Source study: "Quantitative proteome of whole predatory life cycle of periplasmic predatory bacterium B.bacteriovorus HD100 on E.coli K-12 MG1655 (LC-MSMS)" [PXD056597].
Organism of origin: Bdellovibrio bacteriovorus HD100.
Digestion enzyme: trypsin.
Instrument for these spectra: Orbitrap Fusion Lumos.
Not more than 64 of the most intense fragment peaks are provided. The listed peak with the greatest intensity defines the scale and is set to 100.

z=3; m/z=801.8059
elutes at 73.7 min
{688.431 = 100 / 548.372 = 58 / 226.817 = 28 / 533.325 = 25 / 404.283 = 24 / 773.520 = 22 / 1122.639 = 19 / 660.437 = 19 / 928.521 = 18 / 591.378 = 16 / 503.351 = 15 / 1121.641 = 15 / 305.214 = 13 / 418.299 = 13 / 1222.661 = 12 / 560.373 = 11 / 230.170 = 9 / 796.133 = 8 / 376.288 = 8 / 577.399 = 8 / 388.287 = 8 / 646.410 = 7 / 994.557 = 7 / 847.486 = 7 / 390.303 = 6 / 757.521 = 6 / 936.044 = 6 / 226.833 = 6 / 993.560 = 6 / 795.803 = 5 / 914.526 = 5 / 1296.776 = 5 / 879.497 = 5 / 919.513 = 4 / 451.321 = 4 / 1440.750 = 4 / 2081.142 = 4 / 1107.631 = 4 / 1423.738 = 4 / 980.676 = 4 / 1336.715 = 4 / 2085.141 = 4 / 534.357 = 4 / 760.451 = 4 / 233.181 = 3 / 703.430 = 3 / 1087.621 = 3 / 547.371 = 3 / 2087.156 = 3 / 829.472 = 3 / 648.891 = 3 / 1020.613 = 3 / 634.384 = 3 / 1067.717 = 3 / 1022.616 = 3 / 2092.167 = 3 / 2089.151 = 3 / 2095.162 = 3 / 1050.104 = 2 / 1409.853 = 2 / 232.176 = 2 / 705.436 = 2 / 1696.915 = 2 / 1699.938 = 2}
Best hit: [TMTpro]-IDLGGSFIDNSK[TMTpro]PK[TMTpro]
Conf.: firm
Molecular formula: C90[13C]21H182N20[15N]6O31; Theoretical neutral mass: 2402.3991 Da; Explained intensity: 43%; Organism: Bdellovibrio bacteriovorus; Neutral mass: 2402.396 Da; Stretches of unproven order: none
Peak identities: y2 548.372, b2 533.325, b12^2 928.521, y5^2 591.378, whole tag 305.214, b1 418.299, b9 1222.661, parent-17^3 796.133, b3 646.410, b7 994.557, b6 847.486, a1 390.303, y12^2 936.044, y13^2 993.560, parent-18^3 795.803, y6 1296.776, y11^2 879.497, b12-18^2 919.513, y1 451.321, b8 1107.631, b11 1423.738, y3 980.676, b10 1336.715, y4^2 534.357, b5 760.451, b4 703.430, b6-18 829.472, y6^2 648.891, int(NSK[TMTpro]) 634.384, y4 1067.717, y7 1409.853, y7^2 705.436